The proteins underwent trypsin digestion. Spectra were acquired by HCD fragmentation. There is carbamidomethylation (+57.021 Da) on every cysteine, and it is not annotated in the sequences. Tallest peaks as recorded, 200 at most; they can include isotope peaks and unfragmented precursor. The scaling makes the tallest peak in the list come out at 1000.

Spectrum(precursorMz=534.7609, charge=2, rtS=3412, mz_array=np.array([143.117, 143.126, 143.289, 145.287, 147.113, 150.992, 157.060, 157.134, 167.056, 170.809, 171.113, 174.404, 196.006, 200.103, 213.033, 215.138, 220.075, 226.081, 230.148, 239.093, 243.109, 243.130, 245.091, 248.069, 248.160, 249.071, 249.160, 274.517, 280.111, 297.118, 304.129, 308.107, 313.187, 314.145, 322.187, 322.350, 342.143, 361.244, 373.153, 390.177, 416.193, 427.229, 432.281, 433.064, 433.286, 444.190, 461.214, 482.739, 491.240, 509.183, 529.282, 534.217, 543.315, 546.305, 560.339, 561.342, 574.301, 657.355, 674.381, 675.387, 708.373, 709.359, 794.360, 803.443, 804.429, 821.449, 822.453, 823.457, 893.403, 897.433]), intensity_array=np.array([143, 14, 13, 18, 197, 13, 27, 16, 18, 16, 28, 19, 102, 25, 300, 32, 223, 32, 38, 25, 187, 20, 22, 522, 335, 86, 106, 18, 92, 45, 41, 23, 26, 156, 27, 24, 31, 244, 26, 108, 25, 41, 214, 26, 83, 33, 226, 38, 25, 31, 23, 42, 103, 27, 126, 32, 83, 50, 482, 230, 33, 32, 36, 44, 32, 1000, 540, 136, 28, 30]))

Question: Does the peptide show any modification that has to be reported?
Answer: No.

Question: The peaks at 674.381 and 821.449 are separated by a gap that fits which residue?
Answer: Gap 147.068: phenylalanine (F), residue mass 147.068.

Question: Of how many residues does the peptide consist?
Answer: It has 9 residues.

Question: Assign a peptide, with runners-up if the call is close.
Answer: SCFNQALTK - high

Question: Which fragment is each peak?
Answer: y1+ = 147.113, int(QA) = 200.103, int(LT) = 215.138, a2+ = 220.075, y2-H2O+ = 230.148, int(NQ) = 243.109, b2+ = 248.069, y2+ = 248.160, b2+ M+1 = 249.071, int(CF-CO) = 280.111, int(CF) = 308.107, int(QAL) = 313.187, int(NQA) = 314.145, y3+ = 361.244, int(FNQ) = 390.177, int(NQAL) = 427.229, y4+ = 432.281, y4+ M+1 = 433.286, int(FNQA) = 461.214, y8++ = 491.240, b4+ = 509.183, y5-NH3+ = 543.315, y5+ = 560.339, y5+ M+1 = 561.342, y6-NH3+ = 657.355, y6+ = 674.381, y6+ M+1 = 675.387, y7-H2O+ = 803.443, y7-NH3+ = 804.429, y7+ = 821.449, y7+ M+1 = 822.453, y7+ M+2 = 823.457

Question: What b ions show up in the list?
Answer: b2 and b4.